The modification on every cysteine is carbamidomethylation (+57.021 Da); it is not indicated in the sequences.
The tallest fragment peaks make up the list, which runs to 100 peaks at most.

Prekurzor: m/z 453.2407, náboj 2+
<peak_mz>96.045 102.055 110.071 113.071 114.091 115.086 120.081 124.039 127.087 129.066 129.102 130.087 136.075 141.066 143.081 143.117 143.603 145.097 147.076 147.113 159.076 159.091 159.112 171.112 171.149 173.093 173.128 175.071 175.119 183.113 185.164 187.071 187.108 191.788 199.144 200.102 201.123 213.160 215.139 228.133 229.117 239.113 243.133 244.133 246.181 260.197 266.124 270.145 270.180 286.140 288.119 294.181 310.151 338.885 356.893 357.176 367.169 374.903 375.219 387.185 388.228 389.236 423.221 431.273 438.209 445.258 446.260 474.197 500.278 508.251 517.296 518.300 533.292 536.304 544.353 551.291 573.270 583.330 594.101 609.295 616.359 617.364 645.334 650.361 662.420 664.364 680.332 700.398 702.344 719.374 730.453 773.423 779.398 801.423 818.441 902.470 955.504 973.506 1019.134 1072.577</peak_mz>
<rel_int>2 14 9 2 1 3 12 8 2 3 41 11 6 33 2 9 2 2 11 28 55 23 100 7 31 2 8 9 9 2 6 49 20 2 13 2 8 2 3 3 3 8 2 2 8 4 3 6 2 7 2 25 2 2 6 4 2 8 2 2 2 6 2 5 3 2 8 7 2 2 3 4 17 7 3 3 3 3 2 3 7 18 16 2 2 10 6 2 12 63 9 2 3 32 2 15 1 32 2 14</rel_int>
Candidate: SVWSAEVK
Confidence: 0.99
Elemental formula: C41H64N10O13 | Theoretical neutral mass: 904.4654 Da | Explained intensity: 37% | Bond coverage: 7 of 7 | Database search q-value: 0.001 | Protein's organism: Verticillium dahliae
Explained peaks: y1 at 147.11, y2 at 246.18, y3 at 375.22, y4 at 446.26, y5 at 533.29, y6 at 719.37, y7 at 818.44, b2 at 187.11, y1-H2O at 129.10, y1-NH3 at 130.09, y6-NH3 at 702.34, a2 at 159.11, int. SAE at 288.12, int. SAEV at 387.19, int. WSAE at 474.20, imm(E) at 102.06, imm(W) at 159.09

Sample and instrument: Derived from Verticillium dahliae JR2. Conditions of this sample: strain: JR2; material: mycelium; medium: simulated xylem medium; time: 2 days; extract: GFP pull-down eluate. Digestion enzyme: trypsin. MS instrument: Q Exactive HF. Fragment peaks have been charge-reduced to 1+ wherever their charge could be determined.